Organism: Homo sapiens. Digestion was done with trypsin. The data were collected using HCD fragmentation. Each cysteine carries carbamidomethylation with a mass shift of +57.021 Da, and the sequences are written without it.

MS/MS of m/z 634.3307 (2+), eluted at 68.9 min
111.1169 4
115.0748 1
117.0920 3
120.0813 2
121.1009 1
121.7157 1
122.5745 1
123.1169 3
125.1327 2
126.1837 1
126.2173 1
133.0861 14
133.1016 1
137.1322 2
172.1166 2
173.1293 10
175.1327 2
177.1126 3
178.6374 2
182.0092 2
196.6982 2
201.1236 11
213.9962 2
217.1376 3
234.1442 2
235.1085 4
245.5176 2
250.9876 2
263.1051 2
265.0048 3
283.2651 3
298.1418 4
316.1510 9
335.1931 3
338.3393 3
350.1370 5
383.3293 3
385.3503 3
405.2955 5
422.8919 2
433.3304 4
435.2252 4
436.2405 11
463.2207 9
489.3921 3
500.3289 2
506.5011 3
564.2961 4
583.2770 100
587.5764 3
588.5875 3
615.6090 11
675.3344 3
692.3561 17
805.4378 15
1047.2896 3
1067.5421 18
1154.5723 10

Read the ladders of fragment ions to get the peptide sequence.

With a charge of 2+, the precursor at m/z 634.3307 amounts to 1266.647 Da as a neutral molecule.

y ladder (C-terminus first), start = water + proton (19.018):
y2 234.1442: +215.1264 = a gap that could be K + S
y3 335.1931: +101.0489 = T
y4 436.2405: +101.0474 = T
y5 564.2961: +128.0556 = Q
y6 692.3561: +128.0600 = Q
y7 805.4378: +113.0817 = L/I
y9 1067.5421: +262.1043 = a gap that could be D + F
y10 1154.5723: +87.0302 = S
Last y ion to MH+: 113.08 = L/I

b series, N-terminal end first, starting from the mass of a proton (1.007):
b2 201.1236: +200.1163 = a gap that could be L/I + S, or T + V
b3 316.1510: +115.0274 = D
b4 463.2207: +147.0697 = F

Sequence with mass gaps: LSDFLQQTT(215.1264 Da). Read L as L or I.

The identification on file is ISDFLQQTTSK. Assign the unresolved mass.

The gap of 215.1264 is SK, calculated 215.127.
The whole peptide comes to 1266.646 Da, against 1266.647 measured.

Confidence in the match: secure, 99%
Fragment assignments:
y_2 234.1442
y_3 335.1931
y_4 436.2405
y_5 564.2961
y_6 692.3561
y_7 805.4378
y_9 1067.5421
y_10 1154.5723
b_2 201.1236
b_3 316.1510
b_4 463.2207
y_6-NH3 675.3344
b_3-H2O 298.1418
a_2 173.1293
a_4 435.2252
internal SDF 350.1370
F immonium 120.0813